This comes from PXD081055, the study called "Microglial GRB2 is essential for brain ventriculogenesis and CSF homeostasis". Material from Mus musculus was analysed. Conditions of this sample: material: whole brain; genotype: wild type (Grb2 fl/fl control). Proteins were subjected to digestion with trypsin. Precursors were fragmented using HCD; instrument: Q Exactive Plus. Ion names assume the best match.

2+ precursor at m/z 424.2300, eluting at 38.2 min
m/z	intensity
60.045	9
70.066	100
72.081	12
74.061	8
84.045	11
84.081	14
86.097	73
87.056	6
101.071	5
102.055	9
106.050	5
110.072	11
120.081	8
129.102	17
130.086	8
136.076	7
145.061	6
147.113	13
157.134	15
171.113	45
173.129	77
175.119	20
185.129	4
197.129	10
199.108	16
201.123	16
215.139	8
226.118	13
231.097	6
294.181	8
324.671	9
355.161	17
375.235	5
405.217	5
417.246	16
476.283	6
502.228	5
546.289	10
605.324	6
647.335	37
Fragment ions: y(1)+ 175.119, y(3)+ 417.246, y(4)+ 546.289, y(5)+ 647.335, b(2)+ 201.123, a(1)+ 60.045, a(2)+ 173.129, imm(T) 74.061, imm(E-H2O) 84.045, imm(L/I) 86.097, imm(E) 102.055
Best match: SLTEIER (prob. 95%)
PTMs: none; Formula: C35H62N10O14; Protein: Huntingtin-interacting protein 1 (Hip1, Q8VD75); Residues: 453-459; Neutral mass: 846.445 Da